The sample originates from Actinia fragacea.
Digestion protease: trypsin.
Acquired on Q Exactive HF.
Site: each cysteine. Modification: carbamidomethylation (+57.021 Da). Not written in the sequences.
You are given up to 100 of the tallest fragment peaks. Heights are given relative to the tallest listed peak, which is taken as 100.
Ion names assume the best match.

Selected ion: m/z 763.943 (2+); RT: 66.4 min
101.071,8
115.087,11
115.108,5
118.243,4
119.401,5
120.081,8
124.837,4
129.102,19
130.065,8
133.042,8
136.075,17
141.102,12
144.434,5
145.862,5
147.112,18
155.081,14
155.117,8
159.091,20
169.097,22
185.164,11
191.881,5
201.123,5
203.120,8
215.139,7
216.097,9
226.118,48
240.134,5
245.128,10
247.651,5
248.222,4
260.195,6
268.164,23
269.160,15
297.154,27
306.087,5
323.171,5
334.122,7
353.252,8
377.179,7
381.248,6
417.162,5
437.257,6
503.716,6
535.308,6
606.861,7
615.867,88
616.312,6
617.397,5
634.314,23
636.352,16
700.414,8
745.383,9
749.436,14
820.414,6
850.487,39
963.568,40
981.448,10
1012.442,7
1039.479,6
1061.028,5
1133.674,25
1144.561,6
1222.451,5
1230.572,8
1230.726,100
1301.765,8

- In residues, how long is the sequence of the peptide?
  Residue count: 16.

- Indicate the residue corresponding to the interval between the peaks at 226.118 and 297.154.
  The gap comes to 71.036. The residue that fits is alanine (A), residue mass 71.037.

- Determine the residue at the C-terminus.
  Residue: lysine (K).

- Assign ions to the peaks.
  101.071 -> a2; 129.102 -> y1-H2O; 141.102 -> internal AP-CO; 147.112 -> y1; 155.081 -> internal PG; 169.097 -> internal AP; 201.123 -> internal SL; 215.139 -> internal LT; 226.118 -> b3; 240.134 -> internal APA; 268.164 -> internal PGI; 269.160 -> a4; 297.154 -> b4; 323.171 -> internal PAPG; 381.248 -> internal PGIL; 535.308 -> y5; 606.861 -> y12-H2O²⁺; 615.867 -> y12²⁺; 636.352 -> y6; 749.436 -> y7; 850.487 -> y8; 963.568 -> y9; 1133.674 -> y11; 1230.726 -> y12; 1301.765 -> y13

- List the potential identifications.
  {"GAPAPGILTLTTSLSK": 0.98}

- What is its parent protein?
  Rho guanine nucleotide exchange factor 7-like isoform X1 (LOC116303476, A0A6P8IPT7, Actinia tenebrosa), residues 361 to 376.

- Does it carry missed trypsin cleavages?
  Count: 0.